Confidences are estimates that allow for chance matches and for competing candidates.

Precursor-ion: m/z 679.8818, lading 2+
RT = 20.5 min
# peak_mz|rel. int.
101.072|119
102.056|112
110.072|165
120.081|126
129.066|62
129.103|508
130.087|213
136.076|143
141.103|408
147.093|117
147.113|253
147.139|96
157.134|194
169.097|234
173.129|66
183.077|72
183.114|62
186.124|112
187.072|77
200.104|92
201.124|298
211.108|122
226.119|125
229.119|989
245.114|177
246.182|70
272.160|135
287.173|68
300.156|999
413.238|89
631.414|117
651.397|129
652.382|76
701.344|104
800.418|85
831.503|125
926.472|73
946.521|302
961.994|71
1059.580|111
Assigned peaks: y1 +K (147.113) | y2 +V (246.182) | y6 (631.414) | y8 +AE (831.503) | y9 +D (946.521) | b2 +[Formyl]-TV (229.119) | b3 +A (300.156) | b4 +I (413.238) | y1-H2O (129.103) | y1-NH3 (130.087) | b2-H2O (211.108) | a1 (102.056) | a2 (201.124) | a3 (272.160) | internal GK (186.124) | internal DA (187.072) | internal TGK (287.173)
Best candidate: [Formyl]-TVAIDAETGKVVK
How sure: likely

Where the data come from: Source organism: Nitrospira moscoviensis. Experimental condition: strain: M-1; genome: NZ_CP011801.1; material: cells; medium: NOB mineral salts medium with nitrite; setting: membrane bioreactor, steady state; extract: membrane protein fraction (DDM solubilised). Proteins were cut into peptides with trypsin. The instrument in this experiment was Q Exactive.